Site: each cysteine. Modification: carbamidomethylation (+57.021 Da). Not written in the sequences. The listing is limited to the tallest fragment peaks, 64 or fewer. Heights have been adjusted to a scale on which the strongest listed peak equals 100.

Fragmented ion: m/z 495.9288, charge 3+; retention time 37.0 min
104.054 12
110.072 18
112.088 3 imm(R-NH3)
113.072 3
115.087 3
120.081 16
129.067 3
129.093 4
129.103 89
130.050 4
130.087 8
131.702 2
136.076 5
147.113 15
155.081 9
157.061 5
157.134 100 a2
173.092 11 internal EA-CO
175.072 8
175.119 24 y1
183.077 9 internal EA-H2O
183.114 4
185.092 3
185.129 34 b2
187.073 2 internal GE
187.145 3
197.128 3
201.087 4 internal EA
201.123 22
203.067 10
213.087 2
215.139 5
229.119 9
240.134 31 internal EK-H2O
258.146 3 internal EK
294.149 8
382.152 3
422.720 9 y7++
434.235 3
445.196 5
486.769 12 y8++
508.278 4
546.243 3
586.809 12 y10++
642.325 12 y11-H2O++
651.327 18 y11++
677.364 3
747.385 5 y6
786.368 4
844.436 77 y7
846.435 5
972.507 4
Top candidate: ALEAEKPCGEILR, confident
Molecular formula: C63H108N18O21S | Monoisotopic mass: 1484.7657 Da | Explained intensity: 55% | Bonds covered: 6 of 12 | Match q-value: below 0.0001 | Protein: Metal/formaldehyde-sensitive transcriptional repressor (Pden_3352, A1B7D1) | Residues: 28-40 | Residues whose order the peaks leave open: A1-L2, A4-E5, C8-L12

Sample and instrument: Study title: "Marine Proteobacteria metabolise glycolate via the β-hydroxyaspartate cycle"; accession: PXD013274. organism=Paracoccus denitrificans PD1222. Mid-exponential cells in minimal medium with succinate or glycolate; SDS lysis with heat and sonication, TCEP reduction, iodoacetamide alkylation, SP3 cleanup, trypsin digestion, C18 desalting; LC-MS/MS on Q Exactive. The sample: strain: PD1222; material: cells; time: mid-exponential phase; extract: SDS lysate, tryptic peptides (SP3). Digestion protease: trypsin. MS/MS acquired on Q Exactive.